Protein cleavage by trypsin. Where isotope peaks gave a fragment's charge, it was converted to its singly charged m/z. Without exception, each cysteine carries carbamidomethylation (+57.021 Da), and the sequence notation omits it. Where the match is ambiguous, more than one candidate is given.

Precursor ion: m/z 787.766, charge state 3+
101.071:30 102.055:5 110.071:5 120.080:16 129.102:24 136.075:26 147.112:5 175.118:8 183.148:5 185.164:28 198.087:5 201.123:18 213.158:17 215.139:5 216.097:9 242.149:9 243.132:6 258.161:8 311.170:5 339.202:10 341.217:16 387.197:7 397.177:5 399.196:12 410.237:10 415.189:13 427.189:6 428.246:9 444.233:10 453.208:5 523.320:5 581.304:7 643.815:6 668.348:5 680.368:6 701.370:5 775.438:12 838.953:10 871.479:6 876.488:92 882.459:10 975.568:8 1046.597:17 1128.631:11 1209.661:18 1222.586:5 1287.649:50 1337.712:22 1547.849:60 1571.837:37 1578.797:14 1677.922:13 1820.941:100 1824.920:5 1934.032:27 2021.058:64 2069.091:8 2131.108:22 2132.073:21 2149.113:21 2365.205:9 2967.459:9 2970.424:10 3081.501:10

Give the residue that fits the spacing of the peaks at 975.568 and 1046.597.
The step is 71.029; alanine (A) has residue mass 71.037 and matches it.

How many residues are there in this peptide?
Its length is 21 residues.

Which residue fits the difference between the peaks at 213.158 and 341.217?
It works out to 128.059, which fits glutamine (Q) (residue mass 128.059).

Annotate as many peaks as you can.
175.118 = y1 +R | 453.208 = y3 +YD | 581.304 = y4 +K | 680.368 = y5 +V | 876.488 = y7 +PV | 975.568 = y8 +V | 1046.597 = y9 +A | 1209.661 = y10 +Y | 1337.712 = y11 +Q | 1547.849 = y13 +PI | 838.953 = y14^2 +E | 882.459 = y15^2 +S | 1820.941 = y16 +G | 1934.032 = y17 +L | 2021.058 = y18 +S | 2149.113 = y19 +Q | 213.158 = b2 +VL | 341.217 = b3 +Q | 428.246 = b4 +S | 2131.108 = y19-H2O | 2132.073 = y19-NH3 | 410.237 = b4-H2O | 523.320 = b5-H2O | 668.348 = b7-NH3 | 185.164 = a2 | 198.087 = int. QS-H2O | 201.123 = int. SL | 216.097 = int. QS | 242.149 = int. LQ | 339.202 = int. PIQ | 101.071 = imm Q | 102.055 = imm E | 136.075 = imm Y

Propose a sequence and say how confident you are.
VLQSLGSEPIQYAVPVVKYDR, 0.99